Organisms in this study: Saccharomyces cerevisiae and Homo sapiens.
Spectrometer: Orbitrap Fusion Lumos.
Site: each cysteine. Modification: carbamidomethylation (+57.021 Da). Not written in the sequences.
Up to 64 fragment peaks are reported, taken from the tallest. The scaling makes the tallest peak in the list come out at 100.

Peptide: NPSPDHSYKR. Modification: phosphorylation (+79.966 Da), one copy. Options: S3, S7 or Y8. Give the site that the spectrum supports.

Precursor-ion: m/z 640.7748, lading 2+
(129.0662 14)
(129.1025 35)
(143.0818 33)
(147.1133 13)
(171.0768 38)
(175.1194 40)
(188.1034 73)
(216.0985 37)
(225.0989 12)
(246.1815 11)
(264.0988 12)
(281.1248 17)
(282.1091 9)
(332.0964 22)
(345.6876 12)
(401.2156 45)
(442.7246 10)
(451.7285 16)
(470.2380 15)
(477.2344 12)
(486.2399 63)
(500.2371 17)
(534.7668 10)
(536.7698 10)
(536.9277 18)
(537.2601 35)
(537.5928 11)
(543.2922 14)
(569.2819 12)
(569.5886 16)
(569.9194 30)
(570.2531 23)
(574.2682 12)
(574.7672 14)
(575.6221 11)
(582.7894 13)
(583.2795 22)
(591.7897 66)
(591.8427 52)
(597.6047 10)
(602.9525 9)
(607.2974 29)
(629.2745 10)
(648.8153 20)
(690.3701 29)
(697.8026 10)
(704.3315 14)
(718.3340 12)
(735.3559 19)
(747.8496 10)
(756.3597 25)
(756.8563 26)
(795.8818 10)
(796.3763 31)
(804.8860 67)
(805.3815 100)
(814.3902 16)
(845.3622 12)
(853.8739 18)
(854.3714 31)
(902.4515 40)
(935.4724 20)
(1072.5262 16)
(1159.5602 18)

The modification is located at S3, i.e. NPS[Phospho]PDHSYKR. S3 accounts for y7²⁺ at 451.7285, y5 at 690.3701 and y7 at 902.4515, which S7 cannot do. y7²⁺ at 451.7285, y5 at 690.3701 and y7 at 902.4515 will fit S3 but will not fit Y8.

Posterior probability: 99%
Matched peaks: 175.1194 y1 | 281.1248 b3-H3PO4 | 345.6876 y5²⁺ | 442.7246 y7-H2O²⁺ | 451.7285 y7²⁺ | 486.2399 y8-H3PO4²⁺ | 534.7668 y9-H3PO4²⁺ | 591.7897 p-H3PO4²⁺ | 690.3701 y5 | 902.4515 y7